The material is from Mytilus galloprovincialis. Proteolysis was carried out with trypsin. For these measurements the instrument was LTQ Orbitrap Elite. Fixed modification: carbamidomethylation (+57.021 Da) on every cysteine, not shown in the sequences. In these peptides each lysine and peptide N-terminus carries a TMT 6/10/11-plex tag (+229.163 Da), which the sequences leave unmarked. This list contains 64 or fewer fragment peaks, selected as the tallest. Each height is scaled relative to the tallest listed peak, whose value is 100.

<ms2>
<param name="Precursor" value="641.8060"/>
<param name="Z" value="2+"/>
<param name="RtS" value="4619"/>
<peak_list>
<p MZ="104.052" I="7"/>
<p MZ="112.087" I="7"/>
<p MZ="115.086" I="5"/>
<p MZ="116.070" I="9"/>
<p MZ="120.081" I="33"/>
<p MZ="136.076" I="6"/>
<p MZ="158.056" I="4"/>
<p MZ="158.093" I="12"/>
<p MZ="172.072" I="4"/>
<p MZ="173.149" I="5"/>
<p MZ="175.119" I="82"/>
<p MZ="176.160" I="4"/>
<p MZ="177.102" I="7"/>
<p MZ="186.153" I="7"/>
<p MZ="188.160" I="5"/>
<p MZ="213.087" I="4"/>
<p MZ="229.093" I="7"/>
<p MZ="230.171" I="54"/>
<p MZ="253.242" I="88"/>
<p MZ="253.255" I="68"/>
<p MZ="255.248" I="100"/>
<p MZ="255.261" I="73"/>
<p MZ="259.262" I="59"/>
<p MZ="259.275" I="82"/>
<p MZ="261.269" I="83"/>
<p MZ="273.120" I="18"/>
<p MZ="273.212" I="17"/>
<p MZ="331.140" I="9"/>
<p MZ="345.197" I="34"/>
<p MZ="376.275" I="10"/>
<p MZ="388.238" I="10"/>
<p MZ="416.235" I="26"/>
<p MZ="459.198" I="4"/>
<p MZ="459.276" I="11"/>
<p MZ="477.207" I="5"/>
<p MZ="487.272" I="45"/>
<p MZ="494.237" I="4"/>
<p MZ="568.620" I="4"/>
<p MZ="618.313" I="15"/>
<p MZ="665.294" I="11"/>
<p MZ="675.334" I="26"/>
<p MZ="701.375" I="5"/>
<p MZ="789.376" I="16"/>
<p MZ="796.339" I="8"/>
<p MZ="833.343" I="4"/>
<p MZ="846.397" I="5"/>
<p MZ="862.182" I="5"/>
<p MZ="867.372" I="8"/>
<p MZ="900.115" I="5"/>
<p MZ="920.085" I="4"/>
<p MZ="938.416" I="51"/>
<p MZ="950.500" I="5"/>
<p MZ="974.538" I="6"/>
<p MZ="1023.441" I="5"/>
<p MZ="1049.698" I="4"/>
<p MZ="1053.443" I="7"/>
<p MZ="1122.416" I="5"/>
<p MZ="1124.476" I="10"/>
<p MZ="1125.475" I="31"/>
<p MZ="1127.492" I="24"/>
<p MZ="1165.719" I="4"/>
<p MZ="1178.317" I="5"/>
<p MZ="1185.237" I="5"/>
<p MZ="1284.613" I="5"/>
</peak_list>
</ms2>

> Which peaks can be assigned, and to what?
m/z 175.119: y1 +R
m/z 494.237: y4 +GFD
m/z 665.294: y6 +GN
m/z 796.339: y7 +M
m/z 867.372: y8 +A
m/z 938.416: y9 +A
m/z 345.197: b1 +D
m/z 416.235: b2 +A
m/z 487.272: b3 +A
m/z 618.313: b4 +M
m/z 675.334: b5 +G
m/z 789.376: b6 +N
m/z 846.397: b7 +G
m/z 158.093: y1-NH3
m/z 273.120: y2-NH3
m/z 477.207: y4-NH3
m/z 388.238: a2
m/z 459.276: a3
m/z 229.093: internal GNG
m/z 104.052: immonium M
m/z 112.087: immonium R-NH3
m/z 120.081: immonium F
m/z 230.171: intact tag

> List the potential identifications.
DAAMGNGFDR (0.99)

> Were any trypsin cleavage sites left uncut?
No, none.

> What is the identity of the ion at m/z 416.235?
Identity of m/z 416.235: b2 - the first 2 residues (DA), charge 1+.

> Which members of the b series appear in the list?
b1, b2, b3, b4, b5, b6 and b7.

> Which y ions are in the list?
y1, y4, y6, y7, y8 and y9.